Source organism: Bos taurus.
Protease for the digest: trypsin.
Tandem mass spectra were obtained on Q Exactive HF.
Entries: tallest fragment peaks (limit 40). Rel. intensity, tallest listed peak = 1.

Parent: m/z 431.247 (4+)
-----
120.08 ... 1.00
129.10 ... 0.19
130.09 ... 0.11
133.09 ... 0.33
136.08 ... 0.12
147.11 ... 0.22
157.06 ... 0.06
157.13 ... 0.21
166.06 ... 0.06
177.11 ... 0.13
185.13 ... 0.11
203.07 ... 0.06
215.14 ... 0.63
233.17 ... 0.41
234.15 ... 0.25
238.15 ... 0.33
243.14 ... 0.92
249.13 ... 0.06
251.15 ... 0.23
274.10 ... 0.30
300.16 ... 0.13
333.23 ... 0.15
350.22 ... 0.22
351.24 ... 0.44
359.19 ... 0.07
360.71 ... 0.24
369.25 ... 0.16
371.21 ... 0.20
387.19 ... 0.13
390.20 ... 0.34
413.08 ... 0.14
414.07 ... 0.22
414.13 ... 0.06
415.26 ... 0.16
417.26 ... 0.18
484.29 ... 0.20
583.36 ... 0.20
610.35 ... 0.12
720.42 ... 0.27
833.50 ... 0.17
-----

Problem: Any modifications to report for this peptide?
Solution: No, none.

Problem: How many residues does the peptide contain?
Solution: It has 15 residues.

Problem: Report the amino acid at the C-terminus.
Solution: Residue: lysine (K).

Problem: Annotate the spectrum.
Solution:
120.08 imm F
129.10 y(1)-H2O
130.09 y(1)-NH3
147.11 y(1)
157.13 int. AI-CO
185.13 int. AI
203.07 int. SD
215.14 a(2)
234.15 y(2)
243.14 b(2)
251.15 int. IH
274.10 int. SDA
300.16 int. DAI
350.22 int. IHV
360.71 y(6)^2+
371.21 y(3)
387.19 int. ISDA
390.20 b(3)
417.26 y(7)^2+
484.29 y(4)
583.36 y(5)
610.35 y(11)^2+
720.42 y(6)
833.50 y(7)

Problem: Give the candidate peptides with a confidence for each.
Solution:
- LEFISDAIIHVLHSK 99%

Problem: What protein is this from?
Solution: Myoglobin (MB, P68082, Equus caballus), residues 105 to 119.

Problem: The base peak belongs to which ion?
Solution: At m/z 120.08 the ion is imm F, which denotes the immonium ion of phenylalanine.

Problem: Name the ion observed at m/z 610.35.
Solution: The peak at m/z 610.35 belongs to y(11)^2+, i.e. the last 11 residues (SDAIIHVLHSK), charge 2+.